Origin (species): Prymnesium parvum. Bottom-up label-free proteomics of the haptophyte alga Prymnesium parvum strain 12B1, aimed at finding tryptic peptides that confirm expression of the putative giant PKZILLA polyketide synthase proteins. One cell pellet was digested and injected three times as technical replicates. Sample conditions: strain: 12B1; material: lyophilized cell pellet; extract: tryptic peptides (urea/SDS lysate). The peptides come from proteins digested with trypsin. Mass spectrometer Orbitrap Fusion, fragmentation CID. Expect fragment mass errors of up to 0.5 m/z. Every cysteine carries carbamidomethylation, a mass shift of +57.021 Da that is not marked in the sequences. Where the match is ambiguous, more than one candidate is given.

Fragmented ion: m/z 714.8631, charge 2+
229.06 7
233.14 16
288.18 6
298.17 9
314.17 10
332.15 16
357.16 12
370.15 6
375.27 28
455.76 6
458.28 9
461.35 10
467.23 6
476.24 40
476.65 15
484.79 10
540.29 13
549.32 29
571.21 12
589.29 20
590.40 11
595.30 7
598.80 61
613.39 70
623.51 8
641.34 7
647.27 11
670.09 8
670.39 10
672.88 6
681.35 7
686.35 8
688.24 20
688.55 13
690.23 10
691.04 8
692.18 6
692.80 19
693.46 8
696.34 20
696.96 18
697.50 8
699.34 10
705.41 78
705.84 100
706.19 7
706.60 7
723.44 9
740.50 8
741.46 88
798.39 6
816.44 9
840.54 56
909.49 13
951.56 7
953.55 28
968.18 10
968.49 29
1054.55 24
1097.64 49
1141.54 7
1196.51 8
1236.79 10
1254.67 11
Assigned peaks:
  288.18 y2
  375.27 y3
  476.24 y4
  613.39 y5
  741.46 y6
  840.54 y7
  968.49 y8
  484.79 y8^2
  1097.64 y9
  549.32 y9^2
  598.80 y10^2
  233.14 b2
  332.15 b3
  461.35 b4
  589.29 b5
  688.24 b6
  816.44 b7
  953.55 b8
  1054.55 b9
  1141.54 b10
  1254.67 b11
  458.28 y4-18
  595.30 y5-18
  723.44 y6-18
  951.56 y8-17
  314.17 b3-18
  571.21 b5-18
  670.39 b6-18
  798.39 b7-18
  705.84 p-18^2
Putative peptide: TMVEQVQHTSIR - confident
PTMs: none | Calculated mass: 1427.7191 Da | Intensity explained: 67% | From protein: Glutamate synthase [NADH] (AB1Y20_018047, A0AB34JQM8) | Protein's organism: Prymnesium parvum | Precursor neutral mass: 1427.712 Da | Residues the ladder does not order: T1-M2